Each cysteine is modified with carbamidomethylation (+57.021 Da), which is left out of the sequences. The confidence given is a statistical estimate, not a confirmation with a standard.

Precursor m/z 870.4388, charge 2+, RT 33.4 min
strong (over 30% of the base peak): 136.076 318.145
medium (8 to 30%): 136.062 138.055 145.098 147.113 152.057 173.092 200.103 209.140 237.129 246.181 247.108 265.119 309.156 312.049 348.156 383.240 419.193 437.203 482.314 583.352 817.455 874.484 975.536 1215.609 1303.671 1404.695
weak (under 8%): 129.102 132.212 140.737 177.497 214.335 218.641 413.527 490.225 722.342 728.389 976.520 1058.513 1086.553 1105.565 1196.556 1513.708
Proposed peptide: ATYTAQETGPHTVHVK
How sure: 99%
PTMs: none
Chemical formula: C76H118N22O25
Mass error: -0.5 ppm
Bond coverage: 9 of 15
From protein: Calponin-homology (CH) domain-containing protein (PROFUN_04164, A0A2P6NVT1)
Measured neutral mass: 1738.863 Da
Stretches of unproven order: A1-T2, Y3-T4, A5-E7, G9-H11
Peak assignments:
129.10: y1-H2O
136.08: imm(Y)
145.10: a2
147.11: y1
173.09: b2
200.10: internal AQ
246.18: y2
247.11: internal TY-H2O
265.12: internal TY
318.15: b3-H2O
383.24: y3
419.19: b4-H2O
437.20: b4
482.31: y4
490.23: b5-H2O
583.35: y5
874.48: y8
975.54: y9
1215.61: y11-NH3
1303.67: y12

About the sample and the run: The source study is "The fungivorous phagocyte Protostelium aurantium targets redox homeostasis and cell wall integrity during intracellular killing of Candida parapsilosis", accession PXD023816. Organisms in this study: Lodderomyces parapsilosis and Planoprotostelium fungivorum. The study examines how the fungivorous amoeba Protostelium aurantium kills the pathogenic yeast Candida parapsilosis. Intracellular vesicles (cytoplasmic granules) of amoebae fed on C. parapsilosis were isolated, acid-extracted and analysed by proteomics to identify fungolytic vesicular proteins. Recorded for this sample: material: amoeba trophozoite cytoplasmic granules; medium: 2 mM phosphate buffer with Candida parapsilosis as food; extract: 2% acetic acid extract of membrane pellet, 10 kDa concentrated. Digestion enzyme: trypsin. Instrument = Q Exactive HF.